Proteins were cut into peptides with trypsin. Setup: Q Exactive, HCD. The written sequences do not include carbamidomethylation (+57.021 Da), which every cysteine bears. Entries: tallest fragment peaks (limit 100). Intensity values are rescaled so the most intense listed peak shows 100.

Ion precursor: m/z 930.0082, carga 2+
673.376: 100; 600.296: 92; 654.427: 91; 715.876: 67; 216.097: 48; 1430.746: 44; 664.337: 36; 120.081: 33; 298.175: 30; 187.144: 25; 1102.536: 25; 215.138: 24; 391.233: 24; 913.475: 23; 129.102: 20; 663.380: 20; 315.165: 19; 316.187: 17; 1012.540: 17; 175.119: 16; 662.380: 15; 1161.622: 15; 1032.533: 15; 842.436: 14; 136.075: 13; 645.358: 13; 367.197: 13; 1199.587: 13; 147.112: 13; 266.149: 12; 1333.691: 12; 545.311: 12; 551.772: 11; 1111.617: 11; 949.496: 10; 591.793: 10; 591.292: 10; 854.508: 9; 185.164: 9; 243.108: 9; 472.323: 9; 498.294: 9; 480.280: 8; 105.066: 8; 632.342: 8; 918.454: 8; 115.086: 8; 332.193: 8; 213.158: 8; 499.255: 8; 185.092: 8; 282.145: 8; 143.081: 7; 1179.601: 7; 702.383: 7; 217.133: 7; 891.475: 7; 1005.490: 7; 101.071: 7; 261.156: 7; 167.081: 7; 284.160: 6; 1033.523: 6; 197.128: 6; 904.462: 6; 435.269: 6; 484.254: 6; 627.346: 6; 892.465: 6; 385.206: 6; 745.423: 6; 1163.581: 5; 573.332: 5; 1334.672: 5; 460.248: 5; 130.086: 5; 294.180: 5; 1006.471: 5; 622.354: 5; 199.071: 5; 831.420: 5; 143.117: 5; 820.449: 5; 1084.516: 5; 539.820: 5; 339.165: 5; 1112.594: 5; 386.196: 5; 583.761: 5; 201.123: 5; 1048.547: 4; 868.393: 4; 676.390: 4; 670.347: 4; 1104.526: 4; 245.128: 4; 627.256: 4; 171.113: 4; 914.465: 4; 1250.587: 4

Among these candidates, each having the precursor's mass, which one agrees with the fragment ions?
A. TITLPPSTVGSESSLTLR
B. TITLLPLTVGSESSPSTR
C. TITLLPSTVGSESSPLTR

A, namely TITLPPSTVGSESSLTLR.

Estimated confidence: 0.99
Identified fragments: 175.119 y_1; 187.144 a_2; 197.128 b_2-H2O; 215.138 b_2; 298.175 b_3-H2O; 316.187 b_3; 676.390 y_6; 715.876 y_14++; 892.465 y_8; 949.496 y_9; 1048.547 y_10; 1333.691 y_13; 1430.746 y_14